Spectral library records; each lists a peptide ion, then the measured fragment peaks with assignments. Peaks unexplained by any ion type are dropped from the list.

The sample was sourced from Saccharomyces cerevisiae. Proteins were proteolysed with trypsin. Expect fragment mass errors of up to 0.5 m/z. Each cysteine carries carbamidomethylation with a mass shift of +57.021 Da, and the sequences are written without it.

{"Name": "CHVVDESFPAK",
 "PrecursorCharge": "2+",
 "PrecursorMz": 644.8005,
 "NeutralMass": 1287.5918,
 "peaks": [[218.19,11,"y2"],[298.14,100,"b2"],[315.24,70,"y3"],[397.20,73,"b3"],[398.21,12,"b3 13C"],[462.31,15,"y4"],[496.27,35,"b4"],[564.83,42,"y10(2+)"],[635.83,31,"precursor-H2O(2+)"],[678.38,26,"y6"],[776.41,13,"y7-NH3"],[793.41,51,"y7"],[809.38,11,"b7-H2O"],[827.36,25,"b7"],[892.48,54,"y8"],[893.48,17,"y8 13C"],[991.55,60,"y9"]]}
Probability: 99%

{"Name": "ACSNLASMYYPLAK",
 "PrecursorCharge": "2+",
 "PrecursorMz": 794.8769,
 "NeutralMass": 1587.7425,
 "peaks": [[200.18,12,"y2-H2O"],[218.19,11,"y2"],[232.12,10,"b2"],[405.20,11,"a4"],[428.33,80,"y4"],[429.34,19,"y4 13C"],[433.19,61,"b4"],[518.28,64,"a5"],[528.26,12,"b5-H2O"],[529.25,17,"b5-NH3"],[546.27,100,"b5"],[547.27,25,"b5 13C"],[589.31,15,"a6"],[591.39,59,"y5"],[600.28,25,"b6-NH3"],[617.31,29,"b6"],[618.32,10,"b6 13C"],[687.33,8,"b7-NH3"],[704.34,21,"b7"],[754.45,50,"y6"],[755.45,17,"y6 13C"],[759.40,18,"y13(2+)"],[785.91,17,"precursor-H2O(2+)"],[835.38,10,"b8"],[885.49,21,"y7"],[972.52,58,"y8"],[1043.56,52,"y9"]]}
Probability: 99%

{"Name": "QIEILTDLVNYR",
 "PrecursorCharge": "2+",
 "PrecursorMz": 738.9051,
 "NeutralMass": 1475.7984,
 "peaks": [[214.20,14,"a2"],[353.22,15,"b3-H2O"],[371.23,37,"b3"],[372.24,7,"b3 13C"],[452.26,25,"y3"],[456.32,7,"a4"],[466.31,8,"b4-H2O"],[467.29,36,"b4-NH3"],[468.28,6,"b4-NH3 13C"],[484.32,34,"b4"],[485.32,11,"b4 13C"],[551.33,6,"y4"],[553.85,4,"y9(2+)"],[579.38,10,"b5-H2O"],[580.37,12,"b5-NH3"],[597.40,14,"b5"],[664.42,40,"y5"],[665.41,12,"y5 13C"],[674.91,4,"y11(2+)"],[680.44,4,"b6-H2O"],[729.94,100,"precursor-H2O(2+)"],[779.44,38,"y6"],[880.49,80,"y7"],[881.49,49,"y7 13C"],[993.57,69,"y8"],[994.57,25,"y8 13C"],[1106.66,10,"y9"],[1235.70,5,"y10"]]}
Probability: 99%

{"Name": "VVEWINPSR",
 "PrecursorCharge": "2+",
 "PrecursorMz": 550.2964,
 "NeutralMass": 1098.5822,
 "peaks": [[199.19,5,"b2"],[293.71,5,"y5(2+)"],[328.23,15,"b3"],[342.22,5,"y3-NH3"],[359.25,18,"y3"],[455.22,5,"y4-H2O"],[456.33,18,"y4-NH3"],[473.28,55,"y4"],[474.29,13,"y4 13C"],[514.30,14,"b4"],[586.37,76,"y5"],[587.37,33,"y5 13C"],[627.39,11,"b5"],[628.39,5,"b5 13C"],[772.44,71,"y6"],[773.45,46,"y6 13C"],[883.47,7,"y7-H2O"],[901.49,100,"y7"],[902.49,43,"y7 13C"],[1000.56,5,"y8"]]}
Probability: 99%

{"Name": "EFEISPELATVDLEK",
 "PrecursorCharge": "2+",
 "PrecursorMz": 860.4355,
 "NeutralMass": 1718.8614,
 "peaks": [[249.16,16,"a2"],[277.16,31,"b2"],[388.19,57,"b3-H2O or y7(2+)"],[406.20,95,"b3"],[519.29,13,"b4"],[557.84,39,"y10(2+)"],[578.31,16,"a5"],[588.30,42,"b5-H2O"],[589.31,20,"b5-H2O 13C"],[601.36,22,"y11(2+)"],[606.32,100,"b5"],[703.40,17,"b6"],[775.45,24,"y7"],[776.47,10,"y7 13C"],[945.48,13,"b8"],[1114.64,30,"y10"],[1115.64,17,"y10 13C"]]}
Probability: 98%

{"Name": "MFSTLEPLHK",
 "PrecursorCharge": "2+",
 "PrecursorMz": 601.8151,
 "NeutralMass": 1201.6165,
 "peaks": [[251.16,45,"a2"],[279.16,19,"b2"],[284.22,8,"y2"],[366.19,25,"b3"],[397.22,5,"y3"],[449.22,14,"b4-H2O"],[462.80,6,"y8(2+)"],[467.24,6,"b4"],[476.34,5,"y4-H2O"],[494.35,100,"y4"],[495.35,17,"y4 13C"],[527.33,9,"y9-H2O(2+)"],[536.33,12,"y9(2+)"],[562.30,6,"b5-H2O"],[580.32,10,"b5"],[592.84,15,"precursor-H2O(2+)"],[605.38,19,"y5-H2O"],[623.39,28,"y5"],[691.41,9,"b6-H2O"],[709.36,5,"b6"],[736.47,33,"y6"],[737.47,15,"y6 13C"],[778.44,12,"a7"],[837.52,33,"y7"],[838.53,6,"y7 13C"],[906.54,8,"y8-H2O"],[924.55,71,"y8"],[925.55,42,"y8 13C"],[1071.62,12,"y9"],[1072.61,6,"y9 13C"]]}
Probability: 99%